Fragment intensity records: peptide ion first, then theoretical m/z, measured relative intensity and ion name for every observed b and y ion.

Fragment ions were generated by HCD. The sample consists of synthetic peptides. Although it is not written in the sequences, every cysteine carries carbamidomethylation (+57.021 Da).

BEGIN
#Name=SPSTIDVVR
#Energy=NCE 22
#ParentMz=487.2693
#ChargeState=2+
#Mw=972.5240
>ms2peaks
(175.119) 7 y1
(185.092) 58 b2
(272.124) 12 b3
(274.187) 6 y2
(301.187) 3 y5²⁺
(351.711) 1 y6²⁺
(373.172) 11 b4
(373.256) 12 y3
(395.227) 16 y7²⁺
(443.753) 100 y8²⁺
(486.256) 9 b5
(488.283) 51 y4
(601.283) 3 b6
(601.367) 42 y5
(700.351) 1 b7
(702.414) 27 y6
(789.446) 68 y7
(799.420) 2 b8
(886.499) 3 y8
END

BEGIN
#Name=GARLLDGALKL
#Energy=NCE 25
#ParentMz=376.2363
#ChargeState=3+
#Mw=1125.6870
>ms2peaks
(129.066) 16 b2
(132.102) 11 y1
(143.087) 3 b3²⁺
(187.144) 4 y3²⁺
(199.629) 6 b4²⁺
(222.663) 11 y4²⁺
(251.173) 11 y5²⁺
(256.171) 15 b5²⁺
(260.197) 81 y2
(285.167) 49 b3
(308.687) 7 y6²⁺
(313.685) 13 b6²⁺
(342.195) 7 b7²⁺
(373.281) 100 y3
(398.251) 86 b4
(444.318) 25 y4
(498.303) 19 b10²⁺
(499.821) 16 y9²⁺
(501.340) 97 y5
(511.335) 72 b5
(535.340) 2 y10²⁺
(616.366) 93 y6
(626.362) 56 b6
(683.383) 31 b7
(729.451) 2 y7
(754.421) 5 b8
(867.505) 7 b9
END

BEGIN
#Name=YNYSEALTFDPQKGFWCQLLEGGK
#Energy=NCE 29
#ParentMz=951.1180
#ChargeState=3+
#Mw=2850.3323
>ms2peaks
(147.113) 6 y1
(204.134) 6 y2
(261.156) 33 y3
(278.114) 100 b2
(390.198) 27 y4
(441.177) 15 b3
(503.282) 19 y5
(528.209) 4 b4
(616.366) 9 y6
(657.251) 2 b5
(711.864) 8 y12²⁺
(728.289) 3 b6
(744.425) 8 y7
(775.893) 2 y13²⁺
(824.419) 72 y14²⁺
(841.373) 2 b7
(881.933) 9 y15²⁺
(904.456) 17 y8
(942.420) 3 b8
(955.467) 17 y16²⁺
(1005.991) 40 y17²⁺
(1062.533) 26 y18²⁺
(1090.535) 18 y9
(1098.051) 27 y19²⁺
(1162.573) 19 y20²⁺
(1206.089) 32 y21²⁺
(1237.603) 7 y10
(1287.620) 31 y22²⁺
(1294.625) 23 y11
(1344.642) 6 y23²⁺
(1422.720) 5 y12
(1550.778) 2 y13
(1647.831) 18 y14
(1762.858) 4 y15
END

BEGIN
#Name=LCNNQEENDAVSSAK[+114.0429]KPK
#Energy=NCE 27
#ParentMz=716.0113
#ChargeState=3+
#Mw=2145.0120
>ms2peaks
(147.113) 3 y1
(244.166) 8 y2
(274.122) 27 b2
(372.261) 5 y3
(386.737) 2 y6²⁺
(388.165) 3 b3
(430.253) 10 y7²⁺
(479.788) 4 y8²⁺
(502.208) 5 b4
(515.306) 4 y9²⁺
(614.398) 5 y4
(629.841) 5 y11²⁺
(630.266) 7 b5
(685.436) 3 y5
(694.362) 9 y12²⁺
(758.884) 26 y13²⁺
(772.468) 8 y6
(822.913) 15 y14²⁺
(859.500) 32 y7
(879.934) 25 y15²⁺
(936.956) 100 y16²⁺
(958.568) 9 y8
(1016.971) 14 y17²⁺
(1029.605) 4 y9
(1117.422) 4 b9
(1144.632) 5 y10
(1188.459) 4 b10
END

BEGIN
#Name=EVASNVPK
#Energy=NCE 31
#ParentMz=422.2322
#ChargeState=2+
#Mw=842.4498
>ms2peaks
(147.113) 10 y1
(229.118) 5 b2
(244.166) 100 y2
(308.177) 2 y6²⁺
(343.234) 8 y3
(457.277) 12 y4
(544.309) 32 y5
(615.346) 48 y6
(714.414) 2 y7
END

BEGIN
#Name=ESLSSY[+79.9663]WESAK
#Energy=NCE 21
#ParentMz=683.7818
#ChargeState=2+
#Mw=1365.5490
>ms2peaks
(147.113) 15 y1
(217.082) 15 b2
(218.150) 10 y2
(305.182) 25 y3
(330.166) 16 b3
(417.198) 11 b4
(434.225) 15 y4
(475.686) 4 y7²⁺
(504.230) 1 b5
(519.202) 100 y8²⁺
(575.744) 64 y9²⁺
(619.260) 9 y10²⁺
(620.304) 32 y5
(747.260) 1 b6
(863.333) 41 y6
(950.366) 81 y7
(1037.398) 99 y8
(1062.382) 2 b8
(1150.482) 11 y9
(1220.451) 4 b10
END

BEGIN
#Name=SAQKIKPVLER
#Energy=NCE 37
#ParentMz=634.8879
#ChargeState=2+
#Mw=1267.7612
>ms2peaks
(159.076) 21 b2
(175.119) 28 y1
(287.135) 19 b3
(304.162) 4 y2
(371.235) 2 y6²⁺
(415.230) 7 b4
(417.246) 3 y3
(483.311) 3 b9²⁺
(491.824) 7 y8²⁺
(516.314) 4 y4
(528.314) 23 b5
(555.853) 3 y9²⁺
(591.372) 5 y10²⁺
(613.367) 100 y5
(741.462) 87 y6
(854.546) 80 y7
(965.614) 3 b9
(982.641) 33 y8
(1094.657) 2 b10
(1110.699) 5 y9
END

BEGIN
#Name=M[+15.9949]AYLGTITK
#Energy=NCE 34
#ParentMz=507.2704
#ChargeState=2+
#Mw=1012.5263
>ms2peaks
(147.113) 39 y1
(219.080) 61 b2
(248.160) 86 y2
(361.245) 24 y3
(382.143) 65 b3
(462.292) 13 y4
(495.227) 2 b4
(519.314) 100 y5
(632.398) 74 y6
(653.296) 2 b6
(795.461) 58 y7
(866.498) 20 y8
END

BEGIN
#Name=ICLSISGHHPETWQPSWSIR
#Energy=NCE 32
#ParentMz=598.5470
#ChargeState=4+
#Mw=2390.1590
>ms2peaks
(175.119) 8 y1
(274.122) 37 b2
(281.161) 1 y4²⁺
(288.203) 3 y2
(373.203) 34 y6²⁺
(375.235) 18 y3
(387.206) 7 b3
(444.884) 1 b12³⁺
(474.238) 3 b4
(503.250) 2 b9²⁺
(506.910) 5 b13³⁺
(530.272) 2 y8²⁺
(549.596) 2 b14³⁺
(561.314) 35 y4
(602.289) 2 y15³⁺
(616.298) 10 b11²⁺
(648.346) 22 y5
(666.822) 22 b12²⁺
(745.399) 100 y6
(759.862) 11 b13²⁺
(823.891) 8 b14²⁺
(868.435) 1 b8
(873.458) 2 y7
(1005.493) 4 b9
(1059.537) 2 y8
END

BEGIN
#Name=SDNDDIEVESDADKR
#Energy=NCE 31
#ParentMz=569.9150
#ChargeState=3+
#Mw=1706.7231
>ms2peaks
(175.119) 20 y1
(203.066) 56 b2
(302.656) 9 y5²⁺
(303.214) 59 y2
(346.172) 14 y6²⁺
(410.693) 13 y7²⁺
(418.241) 12 y3
(460.228) 30 y8²⁺
(489.278) 21 y4
(524.749) 48 y9²⁺
(581.291) 50 y10²⁺
(604.305) 19 y5
(638.804) 38 y11²⁺
(691.337) 54 y6
(696.318) 39 y12²⁺
(753.339) 58 y13²⁺
(810.853) 12 y14²⁺
(820.380) 100 y7
(919.448) 66 y8
(1048.491) 59 y9
END

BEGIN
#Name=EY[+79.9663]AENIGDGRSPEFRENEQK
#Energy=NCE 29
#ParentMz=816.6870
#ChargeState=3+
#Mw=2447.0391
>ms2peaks
(147.113) 15 y1
(275.171) 12 y2
(373.080) 13 b2
(444.117) 4 b3
(475.738) 12 y7²⁺
(573.159) 5 b4
(588.786) 11 y9²⁺
(738.863) 87 y12²⁺
(796.377) 18 y13²⁺
(800.286) 6 b6
(824.887) 100 y14²⁺
(881.429) 34 y15²⁺
(938.451) 37 y16²⁺
(1002.972) 19 y17²⁺
(1038.491) 43 y18²⁺
(1087.445) 13 b18²⁺
(1151.474) 9 b19²⁺
END

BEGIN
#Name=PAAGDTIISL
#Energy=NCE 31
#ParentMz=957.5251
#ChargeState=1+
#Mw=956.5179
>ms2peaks
(169.097) 19 b2
(240.134) 23 b3
(297.156) 30 b4
(412.183) 100 b5
(513.230) 84 b6
(626.314) 99 b7
(739.398) 67 b8
END

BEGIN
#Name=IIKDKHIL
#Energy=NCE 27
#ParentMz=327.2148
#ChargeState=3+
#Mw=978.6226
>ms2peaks
(132.102) 26 y1
(227.175) 7 b2
(245.186) 26 y2
(368.229) 46 b6²⁺
(377.235) 100 y6²⁺
(382.245) 43 y3
(424.771) 7 b7²⁺
(433.777) 91 y7²⁺
(470.297) 3 b4
(510.340) 18 y4
(598.392) 3 b5
(625.367) 75 y5
(735.451) 22 b6
(753.462) 73 y6
END